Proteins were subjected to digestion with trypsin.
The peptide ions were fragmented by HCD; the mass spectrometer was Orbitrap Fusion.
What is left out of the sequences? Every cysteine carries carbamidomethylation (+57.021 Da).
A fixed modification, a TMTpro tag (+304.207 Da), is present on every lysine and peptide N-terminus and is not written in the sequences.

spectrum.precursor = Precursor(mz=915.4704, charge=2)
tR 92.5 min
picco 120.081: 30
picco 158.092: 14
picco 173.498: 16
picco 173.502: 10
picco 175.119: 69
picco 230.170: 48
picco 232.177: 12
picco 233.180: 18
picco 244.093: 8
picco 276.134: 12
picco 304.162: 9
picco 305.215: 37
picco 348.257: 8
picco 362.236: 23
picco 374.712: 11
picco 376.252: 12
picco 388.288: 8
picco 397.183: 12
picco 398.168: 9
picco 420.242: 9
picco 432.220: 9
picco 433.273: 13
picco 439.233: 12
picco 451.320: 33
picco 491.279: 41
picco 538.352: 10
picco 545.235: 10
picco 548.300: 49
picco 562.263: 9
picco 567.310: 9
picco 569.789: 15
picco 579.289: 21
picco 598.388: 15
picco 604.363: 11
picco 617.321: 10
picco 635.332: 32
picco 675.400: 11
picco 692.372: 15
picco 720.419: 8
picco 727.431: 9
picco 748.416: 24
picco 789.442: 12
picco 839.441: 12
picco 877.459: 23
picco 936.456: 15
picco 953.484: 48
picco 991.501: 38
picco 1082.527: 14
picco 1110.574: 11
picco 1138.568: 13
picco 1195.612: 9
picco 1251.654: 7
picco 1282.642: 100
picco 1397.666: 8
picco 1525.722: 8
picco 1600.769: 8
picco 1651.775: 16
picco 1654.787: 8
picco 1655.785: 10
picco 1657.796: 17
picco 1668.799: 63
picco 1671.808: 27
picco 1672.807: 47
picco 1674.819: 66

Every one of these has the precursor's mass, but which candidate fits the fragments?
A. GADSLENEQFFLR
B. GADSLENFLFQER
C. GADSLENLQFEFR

Best fit: B

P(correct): 99%
Peak labels:
1282.642 y10
175.119 y1
548.300 b3
953.484 y7
991.501 b7
305.215 tag ion
635.332 b4
120.081 Imm-F
748.416 b5
877.459 b6
362.236 b1
579.289 y4
936.456 y7-NH3
692.372 y5
1082.527 y8
158.092 y1-NH3
433.273 b2
1138.568 b8
839.441 y6
276.134 int. FQ
1110.574 a8
617.321 b4-H2O
562.263 y4-NH3
432.220 y3
1195.612 y9
304.162 y2
244.093 int. EN
720.419 a5
1397.666 y11
1251.654 b9
Likely interfering peptide: ADIANLAEEFK (2+), giving y1 451.320, b2 491.279, y2 598.388, b3 604.363, b4 675.400, y3 727.431, b5 789.442